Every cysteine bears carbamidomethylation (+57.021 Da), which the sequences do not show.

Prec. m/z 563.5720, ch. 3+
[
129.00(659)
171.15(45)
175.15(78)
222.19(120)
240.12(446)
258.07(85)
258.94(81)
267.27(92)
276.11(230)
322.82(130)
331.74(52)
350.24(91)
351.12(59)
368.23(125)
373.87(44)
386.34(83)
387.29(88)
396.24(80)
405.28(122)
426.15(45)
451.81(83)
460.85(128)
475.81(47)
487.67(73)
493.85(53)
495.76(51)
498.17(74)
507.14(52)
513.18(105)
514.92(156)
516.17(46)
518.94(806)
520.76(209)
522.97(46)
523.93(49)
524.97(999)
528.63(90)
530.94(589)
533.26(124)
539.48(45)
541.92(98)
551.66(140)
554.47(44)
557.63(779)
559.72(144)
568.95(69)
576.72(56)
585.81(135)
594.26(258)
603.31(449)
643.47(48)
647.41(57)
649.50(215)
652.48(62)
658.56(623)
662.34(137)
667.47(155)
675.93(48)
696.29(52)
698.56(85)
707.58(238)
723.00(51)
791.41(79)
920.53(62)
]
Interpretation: EKQSS(ph)EEEEKETR [0.65]; EKQS(ph)SEEEEKETR [0.35]
Positional isomers that this scan does not fully resolve.
Source protein: Zinc transporter SLC39A7 (SLC39A7, Q92504)
Location: 272-284
Species: Homo sapiens
Explained peaks under the best match:
- 175.15: y1+ +R
- 276.11: y2+ +T
- 405.28: y3+ +E
- 533.26: y4+ +K
- 267.27: y4++
- 662.34: y5+ +E
- 331.74: y5++
- 791.41: y6+ +E
- 396.24: y6++
- 920.53: y7+ +E
- 460.85: y7++
- 524.97: y8++ +E
- 652.48: y10++ +SS(ph)
- 520.76: y12+++ +KQ
- 258.07: b2+ +EK
- 386.34: b3+ +Q
- 451.81: y7-H2O++
- 559.72: y9-H3PO4++
- 603.31: y10-H3PO4++
- 667.47: y11-H3PO4++
- 240.12: b2-H2O+
- 368.23: b3-H2O+
- 658.56: b11-H3PO4++
- 387.29: y6-H2O++ or y3-H2O+
- 707.58: b11++ or y11-H2O++
- 530.94: p-H3PO4+++
- 557.63: p-H2O+++

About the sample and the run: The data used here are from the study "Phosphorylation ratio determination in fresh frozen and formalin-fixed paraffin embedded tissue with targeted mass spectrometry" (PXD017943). organism=Homo sapiens. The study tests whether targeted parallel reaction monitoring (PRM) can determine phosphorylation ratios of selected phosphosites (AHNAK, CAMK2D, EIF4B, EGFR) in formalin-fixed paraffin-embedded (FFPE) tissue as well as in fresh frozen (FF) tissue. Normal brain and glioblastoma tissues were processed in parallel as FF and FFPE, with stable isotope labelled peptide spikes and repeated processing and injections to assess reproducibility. The sample: material: fresh frozen brain tissue; clinical group: glioblastoma multiforme. The data come from Orbitrap Fusion Lumos. Fragment tolerance: 0.5 m/z.